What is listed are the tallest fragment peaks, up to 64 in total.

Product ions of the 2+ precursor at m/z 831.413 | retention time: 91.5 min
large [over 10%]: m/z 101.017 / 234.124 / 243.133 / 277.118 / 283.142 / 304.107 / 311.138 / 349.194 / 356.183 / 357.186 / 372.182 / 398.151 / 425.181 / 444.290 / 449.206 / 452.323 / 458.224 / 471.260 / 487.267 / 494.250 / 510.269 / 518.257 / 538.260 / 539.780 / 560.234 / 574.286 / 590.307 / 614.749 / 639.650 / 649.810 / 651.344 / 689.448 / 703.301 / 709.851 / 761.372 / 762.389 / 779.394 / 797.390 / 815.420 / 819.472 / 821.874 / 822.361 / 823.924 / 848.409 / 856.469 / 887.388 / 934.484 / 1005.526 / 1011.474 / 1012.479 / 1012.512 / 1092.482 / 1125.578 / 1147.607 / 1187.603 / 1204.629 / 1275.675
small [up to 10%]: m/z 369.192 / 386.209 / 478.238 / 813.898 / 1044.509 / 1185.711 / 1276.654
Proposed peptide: YFNLLYSWVEAEK
Conf.: very high, 99%
Modified residues: none; Molecular formula: C81H112N16O22; Explained intensity: 40%; Bonds covered: 6 of 12; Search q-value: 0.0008; Observed mass: 1660.811 Da
Labelled peaks:
* 848.409 = y7
* 425.181 = b3
* 538.260 = b4
* 283.142 = a2
* 1012.479 = y8+i
* 510.269 = a4
* 1011.474 = y8
* 761.372 = y6
* 458.224 = y4-H2O
* 651.344 = b5
* 311.138 = b2
* 372.182 = y6-H2O²⁺
* 797.390 = b6-NH3

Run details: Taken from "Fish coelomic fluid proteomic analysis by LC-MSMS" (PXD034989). The proteins had been digested by trypsin. The instrument was timsTOF Pro.